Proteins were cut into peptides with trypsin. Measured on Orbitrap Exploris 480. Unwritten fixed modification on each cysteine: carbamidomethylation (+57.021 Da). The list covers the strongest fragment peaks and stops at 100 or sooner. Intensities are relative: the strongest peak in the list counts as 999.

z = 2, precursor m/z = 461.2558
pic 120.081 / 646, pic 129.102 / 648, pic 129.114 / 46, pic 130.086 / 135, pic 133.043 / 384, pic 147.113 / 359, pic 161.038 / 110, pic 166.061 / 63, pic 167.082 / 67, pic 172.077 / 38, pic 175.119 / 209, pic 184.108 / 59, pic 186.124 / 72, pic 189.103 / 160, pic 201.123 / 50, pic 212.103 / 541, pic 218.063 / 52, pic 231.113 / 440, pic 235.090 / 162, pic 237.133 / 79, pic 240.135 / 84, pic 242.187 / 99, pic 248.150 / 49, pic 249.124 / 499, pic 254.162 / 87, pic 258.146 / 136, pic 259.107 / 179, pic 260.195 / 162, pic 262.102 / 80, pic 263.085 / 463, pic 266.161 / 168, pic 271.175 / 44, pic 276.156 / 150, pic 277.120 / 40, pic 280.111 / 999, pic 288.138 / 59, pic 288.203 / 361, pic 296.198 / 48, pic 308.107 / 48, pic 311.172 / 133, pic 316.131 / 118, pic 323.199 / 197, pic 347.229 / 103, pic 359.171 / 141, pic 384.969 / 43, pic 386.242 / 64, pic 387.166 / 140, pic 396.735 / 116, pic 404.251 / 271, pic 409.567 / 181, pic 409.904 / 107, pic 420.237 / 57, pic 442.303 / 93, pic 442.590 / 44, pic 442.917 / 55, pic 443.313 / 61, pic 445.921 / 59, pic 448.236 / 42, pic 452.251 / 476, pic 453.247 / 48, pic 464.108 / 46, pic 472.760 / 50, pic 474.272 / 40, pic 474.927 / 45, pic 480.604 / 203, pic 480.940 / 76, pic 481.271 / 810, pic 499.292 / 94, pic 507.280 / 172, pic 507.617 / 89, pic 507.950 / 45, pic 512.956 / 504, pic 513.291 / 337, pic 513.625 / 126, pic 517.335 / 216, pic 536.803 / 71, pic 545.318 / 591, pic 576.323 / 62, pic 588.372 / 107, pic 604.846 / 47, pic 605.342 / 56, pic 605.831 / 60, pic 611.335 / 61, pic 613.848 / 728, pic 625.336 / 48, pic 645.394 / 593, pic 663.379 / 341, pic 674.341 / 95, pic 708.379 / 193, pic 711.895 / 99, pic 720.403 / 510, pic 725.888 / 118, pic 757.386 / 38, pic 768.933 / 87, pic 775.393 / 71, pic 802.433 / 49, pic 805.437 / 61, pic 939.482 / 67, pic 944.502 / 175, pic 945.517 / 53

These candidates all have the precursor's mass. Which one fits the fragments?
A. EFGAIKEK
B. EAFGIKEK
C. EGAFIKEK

EFGAIKEK, listed as A.

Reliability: confident, 99%
Labelled peaks:
120.081 → immonium F
129.102 → y1-H2O
130.086 → y1-NH3
147.113 → y1
249.124 → a2
258.146 → y2-H2O
259.107 → b2-H2O
276.156 → y2
277.120 → b2
316.131 → b3-H2O
323.199 → y6²⁺
386.242 → y3-H2O
387.166 → b4-H2O
396.735 → y7²⁺
404.251 → y3
452.251 → precursor-H2O²⁺
517.335 → y4
588.372 → y5
645.394 → y6
757.386 → b7-H2O
775.393 → b7